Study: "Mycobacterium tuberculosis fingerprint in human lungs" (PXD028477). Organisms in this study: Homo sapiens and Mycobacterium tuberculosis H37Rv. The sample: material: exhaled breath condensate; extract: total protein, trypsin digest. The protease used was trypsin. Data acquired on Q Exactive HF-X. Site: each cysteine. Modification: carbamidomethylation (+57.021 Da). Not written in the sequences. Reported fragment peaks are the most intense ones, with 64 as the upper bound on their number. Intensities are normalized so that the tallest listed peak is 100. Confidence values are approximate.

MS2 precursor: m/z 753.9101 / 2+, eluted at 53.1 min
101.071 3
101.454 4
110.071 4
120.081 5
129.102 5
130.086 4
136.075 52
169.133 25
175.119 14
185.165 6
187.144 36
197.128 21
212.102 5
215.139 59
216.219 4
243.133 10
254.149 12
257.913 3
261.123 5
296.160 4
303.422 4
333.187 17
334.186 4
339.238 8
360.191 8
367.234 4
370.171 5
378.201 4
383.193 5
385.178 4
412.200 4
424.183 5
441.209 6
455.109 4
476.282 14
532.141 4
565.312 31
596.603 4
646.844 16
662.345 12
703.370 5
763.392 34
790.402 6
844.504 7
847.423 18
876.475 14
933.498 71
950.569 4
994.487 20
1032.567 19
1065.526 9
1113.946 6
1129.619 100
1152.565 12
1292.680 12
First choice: TLYPVGITADSLTR
Conf.: 99%
Alternatives: none
Modifications: none; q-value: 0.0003; Protein: Protein translocase subunit SecA 1 (secA1, P9WGP5); Protein's organism: Mycobacterium tuberculosis; Neutral mass: 1505.806 Da; Order taken from the database: T1-L2, A9-D10, S11-T13
Ions assigned: y1 at 175.12, y4 at 476.28, y6 at 662.35, y7 at 763.39, y8 at 876.48, y9 at 933.50, y10 at 1032.57, y11 at 1129.62, y11^2 at 565.31, y12 at 1292.68, y12^2 at 646.84, b2 at 215.14, b3 at 378.20, b2-18 at 197.13, b3-18 at 360.19, a2 at 187.14, internal PVG at 254.15, internal YP at 261.12, internal PVGI at 367.23, Imm-Y at 136.08